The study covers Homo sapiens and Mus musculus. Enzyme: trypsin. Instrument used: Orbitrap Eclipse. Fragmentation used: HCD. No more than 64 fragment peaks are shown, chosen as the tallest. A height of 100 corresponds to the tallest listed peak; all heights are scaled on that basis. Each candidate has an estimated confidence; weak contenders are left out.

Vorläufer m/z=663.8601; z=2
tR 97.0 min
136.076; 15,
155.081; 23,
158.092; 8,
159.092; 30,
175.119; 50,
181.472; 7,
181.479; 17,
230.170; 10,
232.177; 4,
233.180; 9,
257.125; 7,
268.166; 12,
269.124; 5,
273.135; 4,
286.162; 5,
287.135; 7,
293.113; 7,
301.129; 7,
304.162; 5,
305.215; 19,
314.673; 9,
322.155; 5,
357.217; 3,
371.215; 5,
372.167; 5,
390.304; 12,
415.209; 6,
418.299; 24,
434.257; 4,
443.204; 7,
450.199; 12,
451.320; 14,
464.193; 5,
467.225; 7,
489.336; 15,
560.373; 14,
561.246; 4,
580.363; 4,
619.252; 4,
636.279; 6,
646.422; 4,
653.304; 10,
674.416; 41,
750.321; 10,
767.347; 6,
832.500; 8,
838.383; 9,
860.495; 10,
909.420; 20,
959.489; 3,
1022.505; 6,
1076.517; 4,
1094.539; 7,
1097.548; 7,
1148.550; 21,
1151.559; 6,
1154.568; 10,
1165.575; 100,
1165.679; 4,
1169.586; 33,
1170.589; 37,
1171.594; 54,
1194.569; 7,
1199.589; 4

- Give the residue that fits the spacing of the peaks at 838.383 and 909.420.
  The residue matching the gap of 71.037 is alanine (A), residue mass 71.037.

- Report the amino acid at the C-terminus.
  R = arginine.

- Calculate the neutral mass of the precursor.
  (m/z − 1.00728) × 2 = 1325.706 Da.

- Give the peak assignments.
  y1 +R 175.119
y2 +E 304.162
y3 +Y 467.225
y4 +W 653.304
y5 +N 767.347
y6 +A 838.383
y7 +A 909.420
b1 +[+304.2071]-I 418.299
b2 +A 489.336
b3 +A 560.373
b4 +N 674.416
b5 +W 860.495
y1-NH3 158.092
y2-NH3 287.135
y3-NH3 450.199
y4-NH3 636.279
y5-NH3 750.321
a1 390.304
a4 646.422
a5 832.500
int(AAN) 257.125
int(ANW) 372.167
int(AANW) 443.204
int(NWY) 464.193
imm Y 136.076
imm W 159.092
tag ion 305.215

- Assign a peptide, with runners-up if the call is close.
  [+304.2071]-IAANWYER
Estimated probability: 0.99

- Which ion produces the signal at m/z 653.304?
  Peak m/z 653.304 -> y4: the last 4 residues (WYER), charge 1+.

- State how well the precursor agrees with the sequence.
  The theoretical value, m/z 663.8599, yields a relative error of +0.3 ppm.

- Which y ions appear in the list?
  y1, y2, y3, y4, y5, y6 and y7.